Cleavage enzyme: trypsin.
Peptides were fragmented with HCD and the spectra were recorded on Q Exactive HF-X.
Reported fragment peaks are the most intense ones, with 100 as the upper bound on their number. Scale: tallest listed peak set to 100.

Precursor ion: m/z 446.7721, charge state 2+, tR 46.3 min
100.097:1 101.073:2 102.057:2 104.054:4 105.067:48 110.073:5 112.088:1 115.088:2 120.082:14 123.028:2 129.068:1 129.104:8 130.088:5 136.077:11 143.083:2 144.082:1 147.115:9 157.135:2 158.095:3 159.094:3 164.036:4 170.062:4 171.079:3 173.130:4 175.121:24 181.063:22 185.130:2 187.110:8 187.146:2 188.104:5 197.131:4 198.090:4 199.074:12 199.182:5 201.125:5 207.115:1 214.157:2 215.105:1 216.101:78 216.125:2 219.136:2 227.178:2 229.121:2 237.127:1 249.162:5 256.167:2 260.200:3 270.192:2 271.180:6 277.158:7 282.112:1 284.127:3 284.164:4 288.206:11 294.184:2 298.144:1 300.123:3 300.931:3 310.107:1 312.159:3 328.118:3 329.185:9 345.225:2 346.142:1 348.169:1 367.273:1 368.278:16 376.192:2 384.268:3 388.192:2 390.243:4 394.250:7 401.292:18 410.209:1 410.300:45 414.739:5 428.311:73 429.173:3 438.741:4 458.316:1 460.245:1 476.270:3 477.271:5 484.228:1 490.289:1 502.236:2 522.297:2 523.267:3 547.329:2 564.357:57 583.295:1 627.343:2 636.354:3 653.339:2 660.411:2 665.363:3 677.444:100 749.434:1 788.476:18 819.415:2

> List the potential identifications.
* SQLYLLR (99%)

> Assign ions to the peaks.
101.073: immonium Q
112.088: immonium R-17
136.077: immonium Y
158.095: y1-17
175.121: y1
188.104: a2
198.090: b2-18
199.074: b2-17
199.182: int LL-28
216.101: b2
227.178: int LL
249.162: int LY-28
271.180: y2-17
277.158: int LY
288.206: y2
312.159: b3-17
329.185: b3
384.268: y3-17
390.243: int LYL
401.292: y3
547.329: y4-17
564.357: y4
660.411: y5-17
677.444: y5
788.476: y6-17

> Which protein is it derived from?
XRE family transcriptional regulator (KII88_04720, A0AB35FZU0, Leuconostoc gelidum), residues 7 to 13.

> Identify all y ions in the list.
y1, y2, y3, y4 and y5.

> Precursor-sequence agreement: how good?
The deviation from the calculated m/z of 446.7662 is +13.3 ppm.

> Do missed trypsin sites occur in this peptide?
No.